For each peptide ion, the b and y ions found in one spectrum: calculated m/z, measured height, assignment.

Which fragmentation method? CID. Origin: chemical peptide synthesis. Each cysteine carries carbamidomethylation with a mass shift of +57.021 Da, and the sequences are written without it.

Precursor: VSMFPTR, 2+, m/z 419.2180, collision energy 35
175.119 <0.05> = y1
187.108 <0.30> = b2
276.167 <0.02> = y2
318.148 <0.09> = b3
326.168 <0.35> = y5++
369.684 <0.06> = y6++
373.219 <0.49> = y3
465.217 <0.17> = b4
520.288 <0.67> = y4
562.269 <0.02> = b5
651.328 <1.00> = y5
738.360 <0.25> = y6

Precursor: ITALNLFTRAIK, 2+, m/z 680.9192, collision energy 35
215.139 <0.06> = b2
260.197 <0.10> = y2
286.176 <0.12> = b3
331.234 <0.08> = y3
368.229 <0.02> = y6++
399.260 <0.05> = b4
481.793 <0.10> = y8++
487.335 <0.18> = y4
513.303 <0.13> = b5
515.806 <0.65> = b9++
538.335 <0.37> = y9++
551.324 <0.29> = b10++
573.853 <0.82> = y10++
588.383 <0.38> = y5
607.866 <0.32> = b11++
624.377 <0.77> = y11++
626.387 <0.12> = b6
735.451 <0.80> = y6
773.456 <0.10> = b7
848.535 <0.43> = y7
874.503 <0.03> = b8
962.578 <0.79> = y8
1030.604 <0.17> = b9
1075.662 <0.13> = y9
1101.641 <0.74> = b10
1146.699 <0.23> = y10
1214.726 <1.00> = b11
1247.747 <0.04> = y11

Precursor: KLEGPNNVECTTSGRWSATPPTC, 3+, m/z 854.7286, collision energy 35
242.186 <0.01> = b2
263.155 <0.01> = b5++
280.096 <0.01> = y2
320.177 <0.01> = b6++
371.229 <0.01> = b3
377.149 <0.02> = y3
377.198 <0.02> = b7++
428.250 <0.01> = b4
474.202 <0.25> = y4
491.254 <0.01> = b9++
525.303 <0.01> = b5
538.253 <0.01> = y9++
571.269 <0.01> = b10++
575.249 <0.02> = y5
610.280 <0.01> = y11++
639.346 <0.01> = b6
646.286 <0.01> = y6
672.317 <0.01> = b12++
711.328 <0.01> = y13++
715.833 <0.03> = b13++
733.319 <0.03> = y7
744.343 <0.02> = b14++
753.389 <0.02> = b7
791.343 <0.04> = y14++
822.394 <0.21> = b15++
905.398 <0.01> = y16++
915.434 <0.02> = b16++
919.398 <0.01> = y8
958.950 <0.03> = b17++
962.420 <0.01> = y17++
981.500 <0.02> = b9
994.468 <0.10> = b18++
1019.441 <0.01> = y18++
1044.992 <1.00> = b19++
1067.968 <0.01> = y19++
1075.499 <0.01> = y9
1093.518 <0.02> = b20++
1096.478 <0.02> = y20++
1132.520 <0.01> = y10
1141.531 <0.01> = b10
1192.569 <0.08> = b22++
1217.542 <0.02> = y22++
1219.552 <0.02> = y11
1242.578 <0.01> = b11
1320.600 <0.01> = y12
1343.626 <0.01> = b12
1421.648 <0.01> = y13
1430.658 <0.01> = b13
1581.678 <0.01> = y14

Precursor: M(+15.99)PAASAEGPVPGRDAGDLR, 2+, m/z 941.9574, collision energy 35
288.203 <0.74> = y2
316.133 <0.01> = b3
403.230 <0.02> = y3
460.251 <0.02> = y4
474.202 <0.01> = b5
528.283 <0.01> = y10++
531.289 <0.61> = y5
545.239 <0.03> = b6
605.320 <0.14> = y12++
619.303 <0.01> = b13++
646.315 <0.06> = y6
669.842 <0.05> = y13++
674.281 <0.15> = b7
676.817 <0.04> = b14++
705.360 <0.05> = y14++
712.335 <0.04> = b15++
731.303 <0.01> = b8
748.876 <0.03> = y15++
784.395 <0.04> = y16++
819.913 <0.82> = y17++
828.356 <0.04> = b9
859.438 <0.04> = y8
868.440 <0.08> = y18++
927.424 <0.16> = b10
956.491 <0.05> = y9
1024.477 <0.02> = b11
1055.559 <0.01> = y10
1081.498 <0.02> = b12
1209.633 <0.35> = y12
1237.599 <0.03> = b13
1338.676 <0.01> = y13
1352.626 <0.61> = b14
1423.663 <0.04> = b15
1480.685 <0.03> = b16
1595.712 <1.00> = b17
1638.819 <0.01> = y17
1708.796 <0.06> = b18
1735.872 <0.01> = y18

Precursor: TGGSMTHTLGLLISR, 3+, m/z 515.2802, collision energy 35
159.076 <0.04> = b2
175.119 <0.08> = y1
188.121 <0.01> = y3++
216.098 <0.02> = b3
244.663 <0.06> = y4++
262.151 <0.08> = y2
301.205 <0.02> = y5++
303.130 <0.03> = b4
329.716 <0.02> = y6++
336.642 <0.01> = b7++
375.235 <0.37> = y3
386.258 <0.01> = y7++
387.166 <0.03> = b8++
434.170 <0.02> = b5
436.782 <0.03> = y8++
443.708 <0.16> = b9++
472.219 <0.24> = b10++
488.319 <0.34> = y4
505.311 <0.05> = y9++
528.761 <0.12> = b11++
535.218 <0.01> = b6
555.835 <0.11> = y10++
585.303 <0.44> = b12++
601.403 <0.05> = y5
621.355 <0.10> = y11++
641.845 <0.11> = b13++
658.425 <0.33> = y6
664.871 <0.18> = y12++
672.277 <0.08> = b7
685.361 <0.09> = b14++
693.382 <1.00> = y13++
721.893 <0.43> = y14++
771.509 <0.04> = y7
773.325 <0.02> = b8
872.556 <0.02> = y8
886.409 <0.03> = b9
943.430 <0.04> = b10
1009.615 <0.01> = y9
1056.514 <0.05> = b11
1110.663 <0.01> = y10
1169.598 <0.01> = b12

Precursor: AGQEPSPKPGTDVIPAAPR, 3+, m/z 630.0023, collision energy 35
175.119 <0.01> = y1
256.153 <0.16> = y5++
257.124 <0.04> = b3
272.172 <0.01> = y2
312.695 <0.03> = y6++
343.209 <0.03> = y3
362.229 <0.01> = y7++
386.167 <0.17> = b4
398.203 <0.01> = b8++
414.246 <0.05> = y4
470.267 <0.02> = y9++
475.241 <0.01> = b10++
483.220 <0.02> = b5
511.299 <0.95> = y5
547.304 <0.04> = y11++
570.252 <0.03> = b6
583.278 <0.05> = b12++
611.351 <0.03> = y12++
624.383 <0.05> = y6
659.878 <0.04> = y13++
667.305 <0.01> = b7
689.354 <0.63> = b14++
703.394 <0.02> = y14++
723.451 <0.02> = y7
737.880 <0.01> = b15++
751.920 <1.00> = y15++
773.399 <0.02> = b16++
795.400 <0.05> = b8
808.918 <0.03> = b17++
816.441 <0.12> = y16++
838.478 <0.01> = y8
857.444 <0.01> = b18++
880.471 <0.02> = y17++
892.452 <0.01> = b9
939.526 <0.01> = y9
949.474 <0.01> = b10
996.547 <0.01> = y10
1050.521 <0.01> = b11
1093.600 <0.01> = y11
1165.548 <0.01> = b12
1264.617 <0.02> = b13
1377.701 <0.05> = b14

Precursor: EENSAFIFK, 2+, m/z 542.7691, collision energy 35
259.092 <0.05> = b2
294.181 <1.00> = y2
313.189 <0.01> = y5++
407.265 <0.71> = y3
413.727 <0.21> = y7++
460.167 <0.02> = b4
478.248 <0.03> = y8++
531.205 <0.05> = b5
554.334 <0.83> = y4
625.371 <0.44> = y5
678.273 <0.01> = b6
712.403 <0.21> = y6
791.357 <0.06> = b7
826.446 <0.21> = y7
938.425 <0.02> = b8
955.488 <0.01> = y8